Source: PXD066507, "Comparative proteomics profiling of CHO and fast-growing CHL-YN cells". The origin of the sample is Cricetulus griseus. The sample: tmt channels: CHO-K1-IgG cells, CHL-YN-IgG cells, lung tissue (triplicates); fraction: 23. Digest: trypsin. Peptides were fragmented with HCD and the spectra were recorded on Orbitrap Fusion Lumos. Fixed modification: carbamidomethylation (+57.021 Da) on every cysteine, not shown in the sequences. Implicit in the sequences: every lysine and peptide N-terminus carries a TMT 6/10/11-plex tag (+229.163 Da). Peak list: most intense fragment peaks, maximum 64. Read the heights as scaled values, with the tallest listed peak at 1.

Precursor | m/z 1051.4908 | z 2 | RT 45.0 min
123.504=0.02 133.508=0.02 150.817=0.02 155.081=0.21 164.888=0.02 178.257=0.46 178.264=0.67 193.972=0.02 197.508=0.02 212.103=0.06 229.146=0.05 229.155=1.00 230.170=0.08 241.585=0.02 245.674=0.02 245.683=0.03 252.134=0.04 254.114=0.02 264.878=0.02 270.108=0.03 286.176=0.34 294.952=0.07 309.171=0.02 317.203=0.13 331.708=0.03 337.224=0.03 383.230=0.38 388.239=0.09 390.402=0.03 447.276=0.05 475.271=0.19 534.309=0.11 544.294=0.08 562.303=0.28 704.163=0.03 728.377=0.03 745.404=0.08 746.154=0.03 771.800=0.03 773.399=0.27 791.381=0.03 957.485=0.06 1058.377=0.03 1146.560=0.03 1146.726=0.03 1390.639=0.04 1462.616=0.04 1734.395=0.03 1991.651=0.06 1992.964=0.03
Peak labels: y2 +PL (229.155), y3 +G (286.176), y4 +P (383.230), b1 +S (317.203), b2 +A (388.239), b3 +S (475.271), b4 +S (562.303), b6 +PN (773.399), b8 +PS (957.485), b4-H2O (544.294), a3 (447.276), a4 (534.309), a6 (745.404), internal PG (155.081), internal PN (212.103), internal PGP (252.134), internal GDP (270.108), whole tag (230.170)
Proposed sequence: SASSPNPSSTEDSAGDPGPL
Confidence: strong
Theoretical neutral mass: 2100.9650 Da
Precursor error: +1.0 ppm
Explained intensity: 63%
Bond coverage: 9 of 19
Order not fixed by the main ion series: P5-N6, P7-S8, S9-D16, P19-L20